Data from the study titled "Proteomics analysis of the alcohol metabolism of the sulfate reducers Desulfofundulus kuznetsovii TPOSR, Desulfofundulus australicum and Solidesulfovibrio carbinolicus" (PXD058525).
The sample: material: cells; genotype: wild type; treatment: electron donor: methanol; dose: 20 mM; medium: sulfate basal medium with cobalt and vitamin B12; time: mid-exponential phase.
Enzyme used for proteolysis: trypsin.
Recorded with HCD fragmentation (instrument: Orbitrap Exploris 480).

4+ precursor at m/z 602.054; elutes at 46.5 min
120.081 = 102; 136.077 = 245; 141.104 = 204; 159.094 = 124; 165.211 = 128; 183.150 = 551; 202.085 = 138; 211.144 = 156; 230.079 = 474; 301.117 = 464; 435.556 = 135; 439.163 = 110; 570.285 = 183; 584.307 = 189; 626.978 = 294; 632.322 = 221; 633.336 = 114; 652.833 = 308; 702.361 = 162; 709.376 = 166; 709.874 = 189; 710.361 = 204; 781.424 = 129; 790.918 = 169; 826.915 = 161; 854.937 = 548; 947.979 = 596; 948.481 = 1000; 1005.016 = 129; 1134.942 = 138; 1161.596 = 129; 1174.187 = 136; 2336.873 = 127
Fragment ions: {"584.307": "y10²⁺", "652.833": "y11²⁺ +H", "435.556": "y11³⁺", "709.376": "y12²⁺ +L", "790.918": "y13²⁺ +Y", "854.937": "y15²⁺ +GA", "570.285": "y15³⁺", "947.979": "y16²⁺ +W", "632.322": "y16³⁺", "702.361": "y18³⁺ +PI", "230.079": "b2 +ND", "301.117": "b3 +A", "202.085": "a2", "183.150": "int PI-CO", "211.144": "int PI", "120.081": "imm F", "136.077": "imm Y", "159.094": "imm W", "709.874": "y12²⁺ 13C", "948.481": "y16²⁺ 13C"}
ID: NDAPIWGAYLHGLFDADAFRR
Reliability: 90%
Molecular formula: C111H157N31O30
Share of listed intensity explained: 75%
Backbone bonds with an ion: 8 of 20
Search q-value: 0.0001
Source protein: Cobyric acid synthase (cobQ, A0A4P6HPK2)
Protein positions: 797-817
Precursor neutral mass: 2404.187 Da